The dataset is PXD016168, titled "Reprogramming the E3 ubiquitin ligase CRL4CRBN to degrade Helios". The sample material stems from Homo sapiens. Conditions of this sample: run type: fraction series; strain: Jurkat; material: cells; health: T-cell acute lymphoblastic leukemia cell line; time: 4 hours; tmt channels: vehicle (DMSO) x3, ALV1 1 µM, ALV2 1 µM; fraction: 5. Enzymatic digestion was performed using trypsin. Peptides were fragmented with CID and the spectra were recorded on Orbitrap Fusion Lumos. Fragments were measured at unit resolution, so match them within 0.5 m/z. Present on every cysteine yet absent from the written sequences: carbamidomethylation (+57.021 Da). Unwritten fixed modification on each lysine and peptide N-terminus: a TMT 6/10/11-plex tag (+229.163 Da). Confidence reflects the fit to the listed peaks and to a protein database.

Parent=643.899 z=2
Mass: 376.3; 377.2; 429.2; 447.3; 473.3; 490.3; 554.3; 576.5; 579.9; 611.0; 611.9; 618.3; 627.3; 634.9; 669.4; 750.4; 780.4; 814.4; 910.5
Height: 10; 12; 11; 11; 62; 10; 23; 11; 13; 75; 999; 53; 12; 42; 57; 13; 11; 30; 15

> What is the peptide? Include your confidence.
M[Oxidation]LQPVPK (high, 99%)

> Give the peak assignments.
y1 376.3
y2 473.3
y3-H2O 554.3
b3 618.3
parent-H2O^2 634.9
y4 669.4
b5 814.4